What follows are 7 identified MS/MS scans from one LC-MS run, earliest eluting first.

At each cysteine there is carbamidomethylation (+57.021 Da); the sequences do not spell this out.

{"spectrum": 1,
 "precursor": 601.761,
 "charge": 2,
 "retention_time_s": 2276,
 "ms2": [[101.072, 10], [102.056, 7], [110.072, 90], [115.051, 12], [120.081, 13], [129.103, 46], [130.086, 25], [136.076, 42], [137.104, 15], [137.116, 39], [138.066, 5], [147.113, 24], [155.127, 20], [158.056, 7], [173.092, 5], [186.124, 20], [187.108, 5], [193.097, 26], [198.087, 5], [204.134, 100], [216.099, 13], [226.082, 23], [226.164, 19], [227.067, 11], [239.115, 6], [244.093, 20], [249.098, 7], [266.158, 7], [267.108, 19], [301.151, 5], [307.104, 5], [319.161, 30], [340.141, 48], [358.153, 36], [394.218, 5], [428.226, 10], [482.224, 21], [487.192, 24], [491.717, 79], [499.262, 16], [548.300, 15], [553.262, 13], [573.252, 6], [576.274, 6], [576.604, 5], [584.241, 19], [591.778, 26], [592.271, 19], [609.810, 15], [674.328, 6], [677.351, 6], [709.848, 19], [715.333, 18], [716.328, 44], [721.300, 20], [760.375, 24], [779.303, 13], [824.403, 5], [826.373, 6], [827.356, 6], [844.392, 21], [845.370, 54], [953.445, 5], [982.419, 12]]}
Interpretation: GYHQ[Deamidated]YAYDGK
Confidence: very strong
Peak identities: 204.134 = y2 | 110.072 = imm. H | 491.717 = y8²⁺ | 845.370 = y7 | 340.141 = b3-H2O | 129.103 = y1-H2O | 716.328 = y6 | 136.076 = imm. Y | 358.153 = b3 | 319.161 = y3 | 193.097 = a2 | 130.086 = y1-NH3 | 487.192 = b4 | 147.113 = y1 | 482.224 = y4 | 721.300 = b6 | 186.124 = y2-H2O | 267.108 = int. HQ[Deamidated] | 553.262 = y5 | 982.419 = y8 | 827.356 = y7-H2O | 573.252 = y9²⁺ | 239.115 = int. HQ[Deamidated]-CO | 187.108 = y2-NH3 | 301.151 = y3-H2O

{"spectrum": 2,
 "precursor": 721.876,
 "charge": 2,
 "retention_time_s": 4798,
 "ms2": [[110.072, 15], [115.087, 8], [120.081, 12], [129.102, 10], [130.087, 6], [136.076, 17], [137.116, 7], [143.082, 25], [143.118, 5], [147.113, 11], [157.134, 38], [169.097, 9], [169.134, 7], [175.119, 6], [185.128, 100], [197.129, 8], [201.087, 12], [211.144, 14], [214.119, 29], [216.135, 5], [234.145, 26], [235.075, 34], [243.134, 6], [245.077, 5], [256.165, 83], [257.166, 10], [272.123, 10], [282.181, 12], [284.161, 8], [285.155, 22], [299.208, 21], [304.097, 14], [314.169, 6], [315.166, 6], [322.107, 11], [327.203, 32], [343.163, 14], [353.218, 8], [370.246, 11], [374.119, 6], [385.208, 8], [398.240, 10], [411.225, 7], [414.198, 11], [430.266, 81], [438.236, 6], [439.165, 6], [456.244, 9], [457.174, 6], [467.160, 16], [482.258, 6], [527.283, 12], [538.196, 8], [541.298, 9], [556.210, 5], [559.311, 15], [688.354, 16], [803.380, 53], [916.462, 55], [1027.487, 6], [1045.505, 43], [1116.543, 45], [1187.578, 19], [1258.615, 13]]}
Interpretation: LAAAAEIDEEPVSK
Confidence: very strong
Peak identities: 185.128 = b2 | 256.165 = b3 | 430.266 = y4 | 916.462 = y8 | 803.380 = y7 | 1116.543 = y10 | 1045.505 = y9 | 157.134 = a2 | 327.203 = b4 | 214.119 = int. AAA | 234.145 = y2 | 143.082 = int. AA | 285.155 = int. AAAA | 299.208 = a4 | 1187.578 = y11 | 688.354 = y6 | 559.311 = y5 | 343.163 = int. AAAE | 1258.615 = y12 | 527.283 = b6 | 201.087 = int. AE | 147.113 = y1 | 370.246 = a5 | 272.123 = int. AAE | 129.102 = y1-H2O | 398.240 = b5 | 541.298 = y5-H2O | 284.161 = int. PVS | 385.208 = int. AAEI | 115.087 = int. AA-CO | 197.129 = int. PV | 169.134 = int. PV-CO | 314.169 = int. AEI | 1027.487 = y9-H2O | 130.087 = y1-NH3 | 243.134 = int. EI | 374.119 = int. DEE | 245.077 = int. DE | 216.135 = y2-H2O

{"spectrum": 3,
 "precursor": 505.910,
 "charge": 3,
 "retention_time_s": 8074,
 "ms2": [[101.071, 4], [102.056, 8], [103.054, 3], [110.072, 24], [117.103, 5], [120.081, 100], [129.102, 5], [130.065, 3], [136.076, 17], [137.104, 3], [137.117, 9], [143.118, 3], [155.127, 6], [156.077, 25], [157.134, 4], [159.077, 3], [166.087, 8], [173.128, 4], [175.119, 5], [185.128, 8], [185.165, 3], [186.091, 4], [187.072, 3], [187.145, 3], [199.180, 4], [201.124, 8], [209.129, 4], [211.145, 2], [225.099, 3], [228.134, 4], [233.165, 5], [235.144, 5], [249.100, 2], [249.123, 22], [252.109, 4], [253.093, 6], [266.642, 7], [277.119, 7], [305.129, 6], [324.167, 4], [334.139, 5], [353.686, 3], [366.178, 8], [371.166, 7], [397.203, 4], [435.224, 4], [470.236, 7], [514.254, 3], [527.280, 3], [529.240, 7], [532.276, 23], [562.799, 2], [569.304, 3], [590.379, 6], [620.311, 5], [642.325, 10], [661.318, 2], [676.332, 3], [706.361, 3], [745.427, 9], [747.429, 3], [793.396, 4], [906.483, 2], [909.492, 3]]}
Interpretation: FEN[Deamidated]AFLSHVVSQH
Confidence: strong
Peak identities: 120.081 = imm. F | 156.077 = y1 | 110.072 = imm. H | 249.123 = a2 | 102.056 = imm. E | 201.124 = int. LS | 277.119 = b2 | 371.166 = y3 | 470.236 = y4 | 620.311 = y11²⁺ | 334.139 = int. N[Deamidated]AF | 173.128 = int. LS-CO | 324.167 = int. SHV | 793.396 = y7 | 397.203 = y7²⁺ | 101.071 = imm. Q | 187.072 = int. N[Deamidated]A | 527.280 = y9²⁺ | 569.304 = y5 | 225.099 = int. SH | 706.361 = y6 | 159.077 = int. N[Deamidated]A-CO | 353.686 = y6²⁺ | 562.799 = y10²⁺ | 906.483 = y8

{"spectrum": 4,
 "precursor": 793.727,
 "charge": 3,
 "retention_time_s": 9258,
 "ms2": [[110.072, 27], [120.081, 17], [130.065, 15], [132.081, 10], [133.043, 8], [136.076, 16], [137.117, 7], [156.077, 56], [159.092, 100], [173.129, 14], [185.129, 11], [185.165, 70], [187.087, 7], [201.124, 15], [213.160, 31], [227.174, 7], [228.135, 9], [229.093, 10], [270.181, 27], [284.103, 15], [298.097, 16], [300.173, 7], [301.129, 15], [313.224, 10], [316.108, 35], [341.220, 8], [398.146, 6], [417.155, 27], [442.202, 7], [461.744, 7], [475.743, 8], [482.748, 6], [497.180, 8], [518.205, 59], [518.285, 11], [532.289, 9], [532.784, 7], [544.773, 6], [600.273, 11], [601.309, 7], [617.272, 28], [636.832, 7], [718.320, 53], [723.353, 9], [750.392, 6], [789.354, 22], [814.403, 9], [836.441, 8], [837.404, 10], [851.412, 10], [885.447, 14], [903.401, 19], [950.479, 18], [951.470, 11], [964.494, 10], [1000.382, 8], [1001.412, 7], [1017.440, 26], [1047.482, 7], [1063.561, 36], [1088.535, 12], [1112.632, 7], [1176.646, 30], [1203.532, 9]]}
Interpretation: IVGAPM[Oxidation]HDLLLWNNATVTTCH
Confidence: very strong
Peak identities: 159.092 = imm. W | 185.165 = a2 | 518.205 = y4 | 156.077 = y1 | 718.320 = y6 | 1063.561 = b10 | 316.108 = y2 | 213.160 = b2 | 1176.646 = b11 | 617.272 = y5 | 417.155 = y3 | 110.072 = imm. H | 270.181 = b3 | 1017.440 = y9 | 789.354 = y7 | 903.401 = y8 | 950.479 = b9 | 298.097 = y2-H2O | 201.124 = int. TV | 301.129 = int. WN | 173.129 = int. TV-CO | 313.224 = a4 | 229.093 = int. NN | 228.135 = int. VGA | 723.353 = int. PM[Oxidation]HDLL | 1203.532 = y10 | 532.289 = b10²⁺ | 341.220 = b4 | 497.180 = int. PM[Oxidation]HD | 133.043 = imm. C(cam) | 475.743 = b9²⁺ | 227.174 = int. LL | 300.173 = int. LW

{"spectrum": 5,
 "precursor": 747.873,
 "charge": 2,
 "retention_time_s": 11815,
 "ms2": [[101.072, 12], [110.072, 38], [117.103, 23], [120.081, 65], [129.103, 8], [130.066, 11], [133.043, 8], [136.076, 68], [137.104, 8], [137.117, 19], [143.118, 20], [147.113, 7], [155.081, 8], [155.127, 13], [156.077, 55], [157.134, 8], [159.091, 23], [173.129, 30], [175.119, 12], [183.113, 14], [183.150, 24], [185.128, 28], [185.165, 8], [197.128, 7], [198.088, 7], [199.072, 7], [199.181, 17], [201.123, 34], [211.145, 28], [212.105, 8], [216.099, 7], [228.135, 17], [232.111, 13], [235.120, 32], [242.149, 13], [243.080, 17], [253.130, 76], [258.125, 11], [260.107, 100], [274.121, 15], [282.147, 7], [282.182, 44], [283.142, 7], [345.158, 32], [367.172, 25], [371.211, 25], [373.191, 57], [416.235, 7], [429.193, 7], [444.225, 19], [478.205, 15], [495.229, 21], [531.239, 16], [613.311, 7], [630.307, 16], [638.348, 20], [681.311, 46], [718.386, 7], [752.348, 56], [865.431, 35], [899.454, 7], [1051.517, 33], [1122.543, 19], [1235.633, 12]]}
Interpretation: VCLAWLAWQNPH
Confidence: very strong
Peak identities: 260.107 = b2 | 253.130 = y2 | 373.191 = b3 | 752.348 = y6 | 156.077 = y1 | 681.311 = y5 | 110.072 = imm. H | 865.431 = y7 | 1051.517 = y8 | 345.158 = int. CLA | 235.120 = y2-H2O | 185.128 = int. LA | 367.172 = y3 | 371.211 = int. LAW | 159.091 = imm. W | 495.229 = y4 | 1122.543 = y9 | 444.225 = b4 | 630.307 = b5 | 531.239 = int. CLAW | 478.205 = y4-NH3 | 274.121 = int. CL | 232.111 = a2 | 101.072 = imm. Q | 1235.633 = y10 | 258.125 = int. AW | 212.105 = int. NP | 133.043 = imm. C(cam) | 157.134 = int. LA-CO | 416.235 = a4

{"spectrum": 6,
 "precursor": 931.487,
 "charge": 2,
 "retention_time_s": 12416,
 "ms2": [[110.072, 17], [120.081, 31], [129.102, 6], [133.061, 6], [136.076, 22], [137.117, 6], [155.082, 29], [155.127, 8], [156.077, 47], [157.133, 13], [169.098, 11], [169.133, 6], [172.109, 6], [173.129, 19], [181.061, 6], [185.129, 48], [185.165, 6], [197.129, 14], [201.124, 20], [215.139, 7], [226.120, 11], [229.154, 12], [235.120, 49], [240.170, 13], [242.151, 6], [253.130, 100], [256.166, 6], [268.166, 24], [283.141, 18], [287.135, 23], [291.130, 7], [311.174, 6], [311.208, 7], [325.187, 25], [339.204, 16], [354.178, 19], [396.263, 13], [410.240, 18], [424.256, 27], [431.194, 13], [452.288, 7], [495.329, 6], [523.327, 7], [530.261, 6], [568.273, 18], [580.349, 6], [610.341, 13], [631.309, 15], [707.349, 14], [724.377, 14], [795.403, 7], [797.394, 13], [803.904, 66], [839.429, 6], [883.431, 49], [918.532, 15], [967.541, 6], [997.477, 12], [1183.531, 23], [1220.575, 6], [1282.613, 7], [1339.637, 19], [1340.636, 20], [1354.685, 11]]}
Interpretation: IAAPGIGVWNPAFDVTPH
Confidence: very strong
Peak identities: 253.130 = y2 | 803.904 = y15²⁺ | 883.431 = y8 | 235.120 = y2-H2O | 185.129 = b2 | 156.077 = y1 | 120.081 = imm. F | 155.082 = int. PG | 424.256 = int. PGIGV | 325.187 = int. PGIG | 268.166 = int. PGI | 201.124 = int. VT | 1340.636 = y12 iso1 | 354.178 = y3 | 1339.637 = y12 | 173.129 = int. VT-CO | 410.240 = b5 | 568.273 = y5 | 283.141 = int. NPA | 110.072 = imm. H | 339.204 = int. APGI | 631.309 = int. PAFDVT | 431.194 = int. PAFD | 157.133 = a2 | 997.477 = y9 | 226.120 = int. APG | 169.098 = int. AP | 523.327 = b6 | 1282.613 = y11 | 256.166 = b3 | 839.429 = y16²⁺ | 495.329 = a6 | 580.349 = b7 | 530.261 = int. PAFDV

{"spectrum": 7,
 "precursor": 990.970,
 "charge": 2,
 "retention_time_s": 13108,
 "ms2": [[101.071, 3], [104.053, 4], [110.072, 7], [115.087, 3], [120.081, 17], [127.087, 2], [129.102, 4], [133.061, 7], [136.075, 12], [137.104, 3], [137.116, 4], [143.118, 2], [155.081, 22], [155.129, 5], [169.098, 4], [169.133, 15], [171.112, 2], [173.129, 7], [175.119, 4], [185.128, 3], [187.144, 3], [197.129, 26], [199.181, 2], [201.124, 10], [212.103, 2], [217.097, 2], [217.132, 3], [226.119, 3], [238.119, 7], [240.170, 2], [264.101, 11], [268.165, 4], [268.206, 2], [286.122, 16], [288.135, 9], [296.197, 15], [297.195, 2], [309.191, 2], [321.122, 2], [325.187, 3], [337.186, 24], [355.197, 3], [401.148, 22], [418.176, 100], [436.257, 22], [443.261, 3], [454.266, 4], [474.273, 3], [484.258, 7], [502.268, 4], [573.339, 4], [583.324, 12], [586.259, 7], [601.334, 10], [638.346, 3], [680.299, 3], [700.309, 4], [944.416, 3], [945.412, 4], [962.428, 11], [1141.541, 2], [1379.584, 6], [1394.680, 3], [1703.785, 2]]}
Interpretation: FSAPVVPSSFNFGGPAPGMN picked at isotope +1
Confidence: strong
Peak identities: 418.176 = y4 | 197.129 = int. PV | 401.148 = y4-NH3 | 155.081 = int. GP | 120.081 = imm. F | 286.122 = int. PGM | 296.197 = int. PVV | 169.133 = int. PV-CO | 583.324 = b6-H2O | 264.101 = y2 | 601.334 = b6 | 288.135 = b3-H2O | 484.258 = b5-H2O | 133.061 = y1 | 586.259 = y6 | 268.165 = int. APV | 573.339 = a6 | 502.268 = b5 | 169.098 = int. AP | 104.053 = imm. M | 700.309 = y8 | 355.197 = int. SAPV | 474.273 = a5 | 1394.680 = b14 | 226.119 = int. GPA | 127.087 = int. GP-CO | 212.103 = int. GGP | 321.122 = y3 | 217.097 = b2-H2O

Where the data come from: Origin (species): Homo sapiens. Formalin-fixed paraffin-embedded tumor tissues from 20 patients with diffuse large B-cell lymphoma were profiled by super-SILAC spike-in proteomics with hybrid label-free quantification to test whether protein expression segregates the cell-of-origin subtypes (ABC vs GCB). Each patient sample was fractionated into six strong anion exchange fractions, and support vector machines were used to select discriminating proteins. Peptide fragmentation: HCD.